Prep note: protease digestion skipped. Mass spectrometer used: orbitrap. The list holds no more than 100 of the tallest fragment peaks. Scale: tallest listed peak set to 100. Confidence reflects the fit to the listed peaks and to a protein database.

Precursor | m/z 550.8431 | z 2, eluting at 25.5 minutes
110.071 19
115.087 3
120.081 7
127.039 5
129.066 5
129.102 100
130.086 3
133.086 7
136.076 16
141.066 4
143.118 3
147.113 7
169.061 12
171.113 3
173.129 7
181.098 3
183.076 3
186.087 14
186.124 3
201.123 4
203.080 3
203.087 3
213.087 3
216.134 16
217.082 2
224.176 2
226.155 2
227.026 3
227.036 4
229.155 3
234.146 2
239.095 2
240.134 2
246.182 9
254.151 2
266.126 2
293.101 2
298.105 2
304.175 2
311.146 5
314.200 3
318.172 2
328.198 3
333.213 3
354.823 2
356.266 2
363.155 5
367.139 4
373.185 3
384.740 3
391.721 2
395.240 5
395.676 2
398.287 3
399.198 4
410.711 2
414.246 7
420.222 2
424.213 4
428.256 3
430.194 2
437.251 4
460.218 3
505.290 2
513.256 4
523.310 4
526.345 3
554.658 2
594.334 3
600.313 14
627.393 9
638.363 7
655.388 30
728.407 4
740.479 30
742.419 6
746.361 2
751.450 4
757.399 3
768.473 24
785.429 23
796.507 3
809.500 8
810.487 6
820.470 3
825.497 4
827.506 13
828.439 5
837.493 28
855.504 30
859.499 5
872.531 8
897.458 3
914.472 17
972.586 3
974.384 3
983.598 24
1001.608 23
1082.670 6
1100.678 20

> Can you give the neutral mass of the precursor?
1099.672 Da, the result of (m/z minus 1.00728) times 2.

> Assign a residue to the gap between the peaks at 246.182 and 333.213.
The gap comes to 87.031. The residue that fits is serine (S), residue mass 87.032.

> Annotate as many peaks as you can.
224.176 = b_2-H2O | 229.155 = y_2-NH3 | 246.182 = y_2 | 328.198 = b_5²⁺ | 333.213 = y_3 | 384.740 = b_6²⁺ | 398.287 = b_3 | 428.256 = b_7²⁺ | 526.345 = b_4 | 627.393 = a_5 | 638.363 = b_5-NH3 | 655.388 = b_5 | 740.479 = a_6 | 751.450 = b_6-NH3 | 768.473 = b_6 | 827.506 = a_7 | 837.493 = b_7-H2O | 855.504 = b_7 | 859.499 = y_7 | 972.586 = y_8 | 983.598 = b_8 | 1100.678 = parent

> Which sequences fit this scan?
KLRQELSKV, 0.99
Probable second peptide in the scan: GQEGKYRVY (2+, m/z 550.28): 186.087 = b_2 | 437.251 = y_3 | 600.313 = y_4 | 728.407 = y_5 | 785.429 = y_6 | 914.472 = y_7